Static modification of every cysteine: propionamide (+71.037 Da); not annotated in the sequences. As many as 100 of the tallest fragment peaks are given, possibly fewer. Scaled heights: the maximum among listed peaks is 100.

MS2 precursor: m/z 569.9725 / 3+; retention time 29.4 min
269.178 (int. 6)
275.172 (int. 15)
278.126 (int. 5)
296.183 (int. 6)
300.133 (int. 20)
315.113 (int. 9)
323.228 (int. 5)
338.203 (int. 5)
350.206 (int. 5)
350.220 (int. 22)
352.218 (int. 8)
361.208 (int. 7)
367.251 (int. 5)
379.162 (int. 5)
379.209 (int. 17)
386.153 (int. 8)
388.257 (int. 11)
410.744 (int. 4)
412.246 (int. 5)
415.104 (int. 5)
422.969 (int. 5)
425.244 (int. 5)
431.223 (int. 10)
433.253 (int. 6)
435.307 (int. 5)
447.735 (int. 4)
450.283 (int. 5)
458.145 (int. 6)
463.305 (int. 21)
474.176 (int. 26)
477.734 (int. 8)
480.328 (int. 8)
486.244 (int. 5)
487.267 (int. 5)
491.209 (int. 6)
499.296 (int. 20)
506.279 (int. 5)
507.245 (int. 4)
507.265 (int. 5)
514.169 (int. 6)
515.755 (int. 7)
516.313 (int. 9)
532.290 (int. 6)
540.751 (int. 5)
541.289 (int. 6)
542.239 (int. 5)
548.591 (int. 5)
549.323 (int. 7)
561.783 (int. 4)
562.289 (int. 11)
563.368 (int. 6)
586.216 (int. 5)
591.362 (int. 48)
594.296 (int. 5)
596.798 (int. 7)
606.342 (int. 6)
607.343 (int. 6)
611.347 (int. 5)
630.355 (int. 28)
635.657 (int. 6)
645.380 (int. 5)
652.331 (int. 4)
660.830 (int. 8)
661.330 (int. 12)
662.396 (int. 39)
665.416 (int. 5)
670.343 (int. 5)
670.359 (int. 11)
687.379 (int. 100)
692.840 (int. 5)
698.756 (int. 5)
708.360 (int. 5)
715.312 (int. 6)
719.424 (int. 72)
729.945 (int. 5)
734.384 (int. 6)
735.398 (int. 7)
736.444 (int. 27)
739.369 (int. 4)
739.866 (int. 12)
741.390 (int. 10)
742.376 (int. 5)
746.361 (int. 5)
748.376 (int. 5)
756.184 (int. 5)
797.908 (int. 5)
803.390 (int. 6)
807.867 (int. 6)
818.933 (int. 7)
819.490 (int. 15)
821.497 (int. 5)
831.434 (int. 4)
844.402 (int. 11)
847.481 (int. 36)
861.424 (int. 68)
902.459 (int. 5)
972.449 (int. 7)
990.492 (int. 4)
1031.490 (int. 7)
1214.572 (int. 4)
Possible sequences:
- IVHIQAGQCGNQIGAK | 50%
- IVHLQAGQCGNQIGAK | 50%
The sequence fits with Ile and with Leu.
Precursor neutral mass: 1706.896 Da
Peak annotations (top candidate):
- 275.172: y3
- 296.183: b5(2+)
- 350.220: b3
- 379.209: internal HIQ
- 388.257: y4
- 431.223: y8(2+)
- 435.307: a4
- 463.305: b4
- 474.176: internal QCGN
- 499.296: y5-17
- 516.313: y5
- 563.368: a5
- 591.362: b5
- 596.798: b11(2+)
- 630.355: y6
- 645.380: b6-17
- 660.830: b12(2+)
- 661.330: b12(2+)+i
- 662.396: b6
- 670.359: y7-17
- 687.379: y7
- 708.360: b13-18(2+)
- 719.424: b7
- 739.866: y14-17(2+)
- 748.376: y14(2+)
- 797.908: y15(2+)
- 819.490: a8
- 844.402: y8-17
- 847.481: b8
- 861.424: y8
- 972.449: y9-17

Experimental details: Derived from Homo sapiens. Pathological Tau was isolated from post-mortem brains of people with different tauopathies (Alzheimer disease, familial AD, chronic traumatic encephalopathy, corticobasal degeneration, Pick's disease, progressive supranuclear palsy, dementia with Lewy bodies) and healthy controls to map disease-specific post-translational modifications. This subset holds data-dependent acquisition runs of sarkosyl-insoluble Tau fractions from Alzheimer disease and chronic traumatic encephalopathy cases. The sample: material: cerebral cortex; clinical group: Alzheimer disease; extract: sarkosyl-insoluble fraction. Proteins were subjected to digestion with trypsin. Spectra from timsTOF Pro.